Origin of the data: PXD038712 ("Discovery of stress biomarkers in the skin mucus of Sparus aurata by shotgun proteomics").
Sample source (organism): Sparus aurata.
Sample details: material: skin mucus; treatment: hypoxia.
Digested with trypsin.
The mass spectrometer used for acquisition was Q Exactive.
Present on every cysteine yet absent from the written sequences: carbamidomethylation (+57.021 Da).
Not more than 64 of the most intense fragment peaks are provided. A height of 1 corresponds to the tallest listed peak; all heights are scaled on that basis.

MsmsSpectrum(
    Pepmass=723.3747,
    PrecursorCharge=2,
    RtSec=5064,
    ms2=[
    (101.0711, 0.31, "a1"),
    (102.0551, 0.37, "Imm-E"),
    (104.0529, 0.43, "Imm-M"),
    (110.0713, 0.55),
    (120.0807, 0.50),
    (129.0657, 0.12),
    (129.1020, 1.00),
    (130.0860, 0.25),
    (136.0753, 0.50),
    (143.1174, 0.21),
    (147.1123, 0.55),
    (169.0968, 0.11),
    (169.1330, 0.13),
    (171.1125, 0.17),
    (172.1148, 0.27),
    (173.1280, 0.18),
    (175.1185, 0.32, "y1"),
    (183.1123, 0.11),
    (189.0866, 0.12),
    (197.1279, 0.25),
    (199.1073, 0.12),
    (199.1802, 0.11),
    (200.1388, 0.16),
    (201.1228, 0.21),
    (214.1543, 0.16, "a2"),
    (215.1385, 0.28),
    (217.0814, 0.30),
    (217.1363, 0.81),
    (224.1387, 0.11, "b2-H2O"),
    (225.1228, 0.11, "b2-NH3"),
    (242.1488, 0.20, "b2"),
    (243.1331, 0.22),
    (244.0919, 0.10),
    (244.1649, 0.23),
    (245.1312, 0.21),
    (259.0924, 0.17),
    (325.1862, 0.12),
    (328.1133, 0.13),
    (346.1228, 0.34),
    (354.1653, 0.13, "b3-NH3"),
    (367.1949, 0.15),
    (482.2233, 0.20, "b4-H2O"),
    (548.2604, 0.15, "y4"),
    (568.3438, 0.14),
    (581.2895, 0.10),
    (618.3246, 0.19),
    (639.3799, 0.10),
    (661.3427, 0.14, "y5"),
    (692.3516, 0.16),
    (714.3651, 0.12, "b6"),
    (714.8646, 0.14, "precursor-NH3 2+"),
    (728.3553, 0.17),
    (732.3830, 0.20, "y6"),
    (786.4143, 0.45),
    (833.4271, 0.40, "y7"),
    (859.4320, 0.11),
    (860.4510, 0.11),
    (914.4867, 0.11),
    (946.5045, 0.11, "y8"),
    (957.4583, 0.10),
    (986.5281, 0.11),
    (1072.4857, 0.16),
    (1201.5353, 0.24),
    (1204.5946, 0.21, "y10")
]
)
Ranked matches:
1) QLEEITAINQMR, probability 0.99
Molecular formula: C60H104N18O21S | Theoretical neutral mass: 1444.7344 Da | Mass error: +0.3 ppm | Explained intensity: 26% | Species: Sparus aurata | Precursor neutral mass: 1444.735 Da | Order taken from the database: Q1-L2, N9-M11
Likely co-fragmented peptide: MLEDTQFVDGYK, 2+, precursor 723.34. Ions: y1 (147.1123) | b2 (245.1312) | y3 (367.1949) | y5 (581.2895) | y6 (728.3553) | y8 (957.4583) | y9 (1072.4857) | y10 (1201.5353)